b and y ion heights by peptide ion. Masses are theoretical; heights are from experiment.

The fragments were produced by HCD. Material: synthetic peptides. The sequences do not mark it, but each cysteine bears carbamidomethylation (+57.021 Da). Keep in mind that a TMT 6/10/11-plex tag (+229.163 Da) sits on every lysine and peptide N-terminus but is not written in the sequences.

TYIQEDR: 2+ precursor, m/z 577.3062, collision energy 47
pic 175.119 / 100.0 "y1",
pic 274.127 / 3.0 "y4 2+",
pic 290.146 / 36.0 "y2",
pic 331.218 / 41.0 "b1",
pic 419.188 / 4.0 "y3",
pic 494.281 / 55.0 "b2",
pic 547.247 / 5.0 "y4",
pic 607.365 / 17.0 "b3",
pic 660.331 / 4.0 "y5",
pic 735.424 / 5.0 "b4",
pic 823.394 / 4.0 "y6",
pic 864.466 / 1.0 "b5"

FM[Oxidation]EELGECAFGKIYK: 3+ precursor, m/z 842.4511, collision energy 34
pic 376.276 / 100.0 "y1",
pic 377.239 / 100.0 "b1",
pic 505.344 / 25.0 "y4 2+",
pic 533.855 / 75.0 "y5 2+",
pic 539.339 / 100.0 "y2",
pic 607.389 / 50.0 "y6 2+",
pic 642.908 / 25.0 "y7 2+",
pic 652.423 / 75.0 "y3",
pic 722.923 / 75.0 "y8 2+",
pic 782.359 / 25.0 "b4",
pic 815.955 / 75.0 "y10 2+",
pic 872.497 / 50.0 "y11 2+",
pic 937.018 / 50.0 "y12 2+",
pic 1066.703 / 50.0 "y5"

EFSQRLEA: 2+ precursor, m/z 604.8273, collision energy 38
pic 219.098 / 6.6 "y2",
pic 332.182 / 5.3 "y3",
pic 352.190 / 14.5 "y6 2+",
pic 359.213 / 59.2 "b1",
pic 439.240 / 100.0 "b5 2+",
pic 488.283 / 27.6 "y4",
pic 495.782 / 14.5 "b6 2+",
pic 506.281 / 52.6 "b2",
pic 560.303 / 76.3 "b7 2+",
pic 593.313 / 55.3 "b3",
pic 616.341 / 9.2 "y5",
pic 703.373 / 23.7 "y6",
pic 721.372 / 30.3 "b4",
pic 850.442 / 48.7 "y7"